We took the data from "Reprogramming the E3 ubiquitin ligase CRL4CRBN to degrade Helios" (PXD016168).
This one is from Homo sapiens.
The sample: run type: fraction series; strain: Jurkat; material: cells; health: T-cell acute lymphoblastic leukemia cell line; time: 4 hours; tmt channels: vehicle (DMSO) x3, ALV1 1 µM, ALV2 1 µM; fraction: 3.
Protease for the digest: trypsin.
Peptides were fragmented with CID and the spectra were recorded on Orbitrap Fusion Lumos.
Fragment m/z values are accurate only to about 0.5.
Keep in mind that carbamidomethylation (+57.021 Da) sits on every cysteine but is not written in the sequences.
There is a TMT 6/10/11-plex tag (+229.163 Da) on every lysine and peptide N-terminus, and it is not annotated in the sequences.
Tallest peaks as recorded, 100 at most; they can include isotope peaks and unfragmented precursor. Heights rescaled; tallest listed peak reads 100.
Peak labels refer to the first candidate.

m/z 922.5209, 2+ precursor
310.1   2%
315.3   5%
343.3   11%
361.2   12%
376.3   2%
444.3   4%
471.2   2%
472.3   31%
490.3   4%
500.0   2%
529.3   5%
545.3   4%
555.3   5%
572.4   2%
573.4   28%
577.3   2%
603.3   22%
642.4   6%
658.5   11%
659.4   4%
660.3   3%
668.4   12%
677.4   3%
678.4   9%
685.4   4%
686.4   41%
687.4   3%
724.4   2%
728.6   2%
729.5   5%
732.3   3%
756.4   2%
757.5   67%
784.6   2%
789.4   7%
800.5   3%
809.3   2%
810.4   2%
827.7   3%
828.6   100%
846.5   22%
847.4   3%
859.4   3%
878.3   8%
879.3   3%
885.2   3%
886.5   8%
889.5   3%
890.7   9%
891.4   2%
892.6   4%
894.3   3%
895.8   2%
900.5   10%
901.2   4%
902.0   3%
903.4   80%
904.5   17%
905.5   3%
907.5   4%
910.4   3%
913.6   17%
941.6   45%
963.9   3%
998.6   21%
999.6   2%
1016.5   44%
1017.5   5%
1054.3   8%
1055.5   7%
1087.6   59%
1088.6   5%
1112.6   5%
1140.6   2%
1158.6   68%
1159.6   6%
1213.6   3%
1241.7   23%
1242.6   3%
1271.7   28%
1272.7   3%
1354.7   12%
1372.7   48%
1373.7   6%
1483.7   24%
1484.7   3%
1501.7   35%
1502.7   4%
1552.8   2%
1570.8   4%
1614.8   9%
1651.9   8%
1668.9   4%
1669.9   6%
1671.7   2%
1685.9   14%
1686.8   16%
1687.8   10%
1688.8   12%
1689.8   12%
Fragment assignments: 361.2 = y3 +SVR, 490.3 = y4 +E, 603.3 = y5 +L, 732.3 = y6 +E, 789.4 = y7 +G, 846.5 = y8 +G, 903.4 = y9 +G, 1016.5 = y10 +I, 1087.6 = y11 +A, 1158.6 = y12 +A, 1271.7 = y13 +L, 1372.7 = y14 +T, 1501.7 = y15 +E, 343.3 = b1 +L, 472.3 = b2 +E, 573.4 = b3 +T, 686.4 = b4 +L, 757.5 = b5 +A, 828.6 = b6 +A, 941.6 = b7 +I, 998.6 = b8 +G, 1112.6 = b10 +GG, 1241.7 = b11 +E, 1354.7 = b12 +L, 1570.8 = b14 +ES, 1669.9 = b15 +V, 886.5 = y9-NH3, 1140.6 = y12-H2O, 555.3 = b3-H2O, 668.4 = b4-H2O, 1552.8 = b14-H2O, 1651.9 = b15-H2O, 315.3 = a1, 444.3 = a2, 545.3 = a3, 658.5 = a4, 729.5 = a5, 800.5 = a6, 1483.7 = b13 or y15-H2O, 687.4 = b4 13C, 847.4 = y8 13C, 904.5 = y9 13C, 1017.5 = y10 13C, 1088.6 = y11 13C, 1159.6 = y12 13C, 1242.6 = b11 13C, 1272.7 = y13 13C, 1373.7 = y14 13C, 1502.7 = y15 13C
Possible peptides:
#1 LETLAAIGGGELESVR (99%)
Theoretical neutral mass: 1843.0254 Da
Precursor error: +1.0 ppm
Precursor neutral mass: 1843.027 Da
Order not fixed by the main ion series: none